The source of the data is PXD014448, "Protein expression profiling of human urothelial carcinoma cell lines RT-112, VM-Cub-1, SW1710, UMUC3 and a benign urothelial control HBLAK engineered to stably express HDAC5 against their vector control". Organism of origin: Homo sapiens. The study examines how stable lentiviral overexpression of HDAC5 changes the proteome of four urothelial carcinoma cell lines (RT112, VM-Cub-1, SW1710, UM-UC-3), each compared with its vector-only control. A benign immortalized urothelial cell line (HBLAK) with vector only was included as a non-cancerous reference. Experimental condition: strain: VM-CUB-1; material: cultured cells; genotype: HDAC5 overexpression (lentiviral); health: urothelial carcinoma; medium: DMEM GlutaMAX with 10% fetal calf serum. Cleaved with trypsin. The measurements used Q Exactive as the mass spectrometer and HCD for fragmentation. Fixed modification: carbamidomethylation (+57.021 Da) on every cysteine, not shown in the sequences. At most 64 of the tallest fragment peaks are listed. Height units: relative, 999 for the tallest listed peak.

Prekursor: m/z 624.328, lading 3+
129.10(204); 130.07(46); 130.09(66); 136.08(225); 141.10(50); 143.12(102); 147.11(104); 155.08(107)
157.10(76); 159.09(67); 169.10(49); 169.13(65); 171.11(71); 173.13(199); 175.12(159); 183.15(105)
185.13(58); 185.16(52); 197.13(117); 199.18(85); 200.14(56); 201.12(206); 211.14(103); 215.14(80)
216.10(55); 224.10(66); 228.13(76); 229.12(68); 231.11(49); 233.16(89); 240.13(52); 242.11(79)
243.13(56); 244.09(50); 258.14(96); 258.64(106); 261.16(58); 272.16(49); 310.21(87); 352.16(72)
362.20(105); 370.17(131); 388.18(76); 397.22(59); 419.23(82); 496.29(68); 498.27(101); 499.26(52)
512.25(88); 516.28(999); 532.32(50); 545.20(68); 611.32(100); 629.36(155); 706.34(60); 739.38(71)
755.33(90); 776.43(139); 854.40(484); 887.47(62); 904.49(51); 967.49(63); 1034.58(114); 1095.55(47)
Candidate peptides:
1. VPIWDQDIQFLPGSQK | 99%
Elemental formula: C87H131N21O25
Explained intensity: 71%
Backbone bonds with an ion: 13 of 15
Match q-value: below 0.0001
From protein: WD repeat-containing protein 74 (WDR74, Q6RFH5)
Organism: Homo sapiens
Neutral mass: 1869.962 Da
What each peak is:
129.10(204) <y1-H2O>; 130.07(46) <unassigned>; 130.09(66) <y1-NH3>; 136.08(225) <unassigned>; 141.10(50) <unassigned>; 143.12(102) <unassigned>; 147.11(104) <y1>; 155.08(107) <PG internal>
157.10(76) <unassigned>; 159.09(67) <Imm-W>; 169.10(49) <unassigned>; 169.13(65) <a2>; 171.11(71) <unassigned>; 173.13(199) <unassigned>; 175.12(159) <unassigned>; 183.15(105) <PI-CO internal>
185.13(58) <unassigned>; 185.16(52) <unassigned>; 197.13(117) <b2>; 199.18(85) <unassigned>; 200.14(56) <unassigned>; 201.12(206) <DI-CO internal>; 211.14(103) <PI internal>; 215.14(80) <unassigned>
216.10(55) <SQ internal>; 224.10(66) <PGS-H2O internal>; 228.13(76) <unassigned>; 229.12(68) <DI internal>; 231.11(49) <unassigned>; 233.16(89) <FL-CO internal>; 240.13(52) <unassigned>; 242.11(79) <PGS internal>
243.13(56) <unassigned>; 244.09(50) <DQ internal>; 258.14(96) <y2-NH3>; 258.64(106) <y5(2+)>; 261.16(58) <FL internal>; 272.16(49) <unassigned>; 310.21(87) <b3>; 352.16(72) <unassigned>
362.20(105) <y3>; 370.17(131) <PGSQ internal>; 388.18(76) <unassigned>; 397.22(59) <PIW internal>; 419.23(82) <y4>; 496.29(68) <b4>; 498.27(101) <y5-H2O>; 499.26(52) <unassigned>
512.25(88) <PIWD internal>; 516.28(999) <y5>; 532.32(50) <unassigned>; 545.20(68) <WDQD internal>; 611.32(100) <b5>; 629.36(155) <y6>; 706.34(60) <unassigned>; 739.38(71) <b6>
755.33(90) <PIWDQD internal>; 776.43(139) <y7>; 854.40(484) <b7>; 887.47(62) <y8-NH3>; 904.49(51) <y8>; 967.49(63) <b8>; 1034.58(114) <unassigned>; 1095.55(47) <b9>